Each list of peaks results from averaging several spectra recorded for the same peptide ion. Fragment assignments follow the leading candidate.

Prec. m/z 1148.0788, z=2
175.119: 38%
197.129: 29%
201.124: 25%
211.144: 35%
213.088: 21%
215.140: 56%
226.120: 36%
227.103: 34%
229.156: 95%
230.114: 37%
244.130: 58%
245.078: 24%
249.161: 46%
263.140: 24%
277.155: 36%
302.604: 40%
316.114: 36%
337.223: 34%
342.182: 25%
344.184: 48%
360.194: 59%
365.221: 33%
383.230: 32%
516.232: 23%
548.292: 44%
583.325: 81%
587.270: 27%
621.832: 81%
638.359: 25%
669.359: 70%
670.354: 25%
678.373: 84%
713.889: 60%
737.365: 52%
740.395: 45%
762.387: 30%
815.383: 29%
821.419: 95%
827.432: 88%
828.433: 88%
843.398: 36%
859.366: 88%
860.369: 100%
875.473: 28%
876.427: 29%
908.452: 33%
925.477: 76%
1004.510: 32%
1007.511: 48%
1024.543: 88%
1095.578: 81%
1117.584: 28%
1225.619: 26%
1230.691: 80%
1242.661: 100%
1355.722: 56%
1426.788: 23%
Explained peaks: b7 669.36, b8 +A 740.40, b10 +NA 925.48, b11 +V 1024.54, b12 +A 1095.58, b13 +F 1242.66, b14 +L 1355.72, b15 +A 1426.79, y2-H2O 215.14, b10-NH3 908.45, b11-NH3 1007.51, b13-NH3 1225.62, DEA internal 316.11, b7 isotope 670.35
Plausible peptides: {"LGGAQEIANAVAFLASDEAAYIT": "90%"}
Molecular formula: C102H159N25O35
Theoretical neutral mass: 2294.1430 Da
Intensity explained: 27%
Bonds covered: 8 of 22
Protein: 3-oxoacyl-[acyl-carrier-protein] reductase FabG (fabG, P0AEK2)
Residues: 209-231

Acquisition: Biological source: Escherichia coli. Ion dissociation was performed by HCD.